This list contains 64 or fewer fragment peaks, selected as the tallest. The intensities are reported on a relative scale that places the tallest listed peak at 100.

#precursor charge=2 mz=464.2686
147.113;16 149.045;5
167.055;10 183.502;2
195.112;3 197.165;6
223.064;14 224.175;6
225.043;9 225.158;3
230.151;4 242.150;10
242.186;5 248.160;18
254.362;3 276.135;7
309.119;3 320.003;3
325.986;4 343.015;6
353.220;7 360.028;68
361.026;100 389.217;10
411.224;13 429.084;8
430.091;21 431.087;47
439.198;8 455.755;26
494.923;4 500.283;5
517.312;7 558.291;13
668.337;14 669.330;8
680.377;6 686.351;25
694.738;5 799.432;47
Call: KLQFYTK
ID confidence: 99%
Formula: C45H70N10O11
Calculated monoisotopic mass: 926.5226 Da
Precursor mass error: +0.1 ppm
Share of listed intensity explained: 41%
Bonds covered: 6 of 6
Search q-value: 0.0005
Neutral mass: 926.523 Da
Order not shown by the fragments: none
Peak identities: y1 at 147.113, y2 at 248.160, y3 at 411.224, y4 at 558.291, y5 at 686.351, y6 at 799.432, b2 at 242.186, b4 at 517.312, b5 at 680.377, y2-H2O at 230.151, y5-H2O at 668.337, y5-NH3 at 669.330, b2-H2O at 224.175, b2-NH3 at 225.158, b3-NH3 at 353.220, b4-NH3 at 500.283, prec-NH3 2+ at 455.755, LQF internal at 389.217, QFY internal at 439.198

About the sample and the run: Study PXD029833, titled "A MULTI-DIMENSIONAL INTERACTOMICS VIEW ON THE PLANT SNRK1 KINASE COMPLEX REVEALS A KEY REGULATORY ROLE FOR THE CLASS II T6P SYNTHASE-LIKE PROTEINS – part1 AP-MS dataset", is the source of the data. Sample from Arabidopsis thaliana. Enzyme: trypsin.